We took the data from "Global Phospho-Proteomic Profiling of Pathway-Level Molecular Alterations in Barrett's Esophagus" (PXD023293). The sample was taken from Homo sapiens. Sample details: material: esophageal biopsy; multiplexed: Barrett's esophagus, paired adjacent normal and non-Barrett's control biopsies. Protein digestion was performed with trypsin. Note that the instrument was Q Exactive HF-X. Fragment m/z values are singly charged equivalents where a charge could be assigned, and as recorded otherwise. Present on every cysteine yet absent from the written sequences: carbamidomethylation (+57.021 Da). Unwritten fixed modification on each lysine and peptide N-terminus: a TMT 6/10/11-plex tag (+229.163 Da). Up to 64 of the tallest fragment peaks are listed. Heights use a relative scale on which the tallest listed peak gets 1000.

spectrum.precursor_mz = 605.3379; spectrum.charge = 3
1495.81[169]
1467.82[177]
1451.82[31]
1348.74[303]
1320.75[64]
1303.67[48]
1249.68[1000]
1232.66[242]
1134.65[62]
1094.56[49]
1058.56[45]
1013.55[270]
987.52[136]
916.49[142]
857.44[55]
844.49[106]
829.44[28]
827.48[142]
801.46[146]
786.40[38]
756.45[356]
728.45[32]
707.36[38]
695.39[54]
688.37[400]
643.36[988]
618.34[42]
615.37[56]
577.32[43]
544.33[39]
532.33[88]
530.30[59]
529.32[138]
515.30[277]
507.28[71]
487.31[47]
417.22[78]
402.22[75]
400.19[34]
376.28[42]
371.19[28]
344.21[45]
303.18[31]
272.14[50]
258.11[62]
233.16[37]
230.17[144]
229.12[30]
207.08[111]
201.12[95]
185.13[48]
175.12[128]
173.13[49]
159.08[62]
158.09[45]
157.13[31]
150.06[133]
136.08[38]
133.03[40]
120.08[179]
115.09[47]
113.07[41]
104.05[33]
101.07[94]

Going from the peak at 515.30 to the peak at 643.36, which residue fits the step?
Measured gap 128.06 versus residue mass 128.06: a match to glutamine (Q).

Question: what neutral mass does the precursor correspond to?
It comes to 1812.992 Da, via (m/z − 1.00728) × 3.

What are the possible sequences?
DGLQLAADIASLQNR 99%

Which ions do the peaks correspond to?
y1+ = 175.12; y3+ = 417.22; y4+ = 530.30; y6+ = 688.37; y7+ = 801.46; y8+ = 916.49; y9+ = 987.52; y10+ = 1058.56; b2+ = 402.22; b3+ = 515.30; b4+ = 643.36; b5+ = 756.45; b6+ = 827.48; b8+ = 1013.55; y1-NH3+ = 158.09; y2-NH3+ = 272.14; y3-NH3+ = 400.19; y11-H2O++ = 577.32; a3+ = 487.31; a4+ = 615.37; a5+ = 728.45; int(LA-CO) = 157.13; int(AS) = 159.08; int(SL-CO) = 173.13; int(LA) = 185.13; int(SL) = 201.12; int(DI) = 229.12; int(AAD) = 258.11; int(LAAD) = 371.19; imm(Q) = 101.07; tag ion = 230.17

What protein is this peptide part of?
Vacuolar ATPase assembly protein VMA22 (VMA22, Q96NT0), residues 143 to 157.

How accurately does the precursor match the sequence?
Referenced to the computed m/z of 605.3372, the error is +1.2 ppm.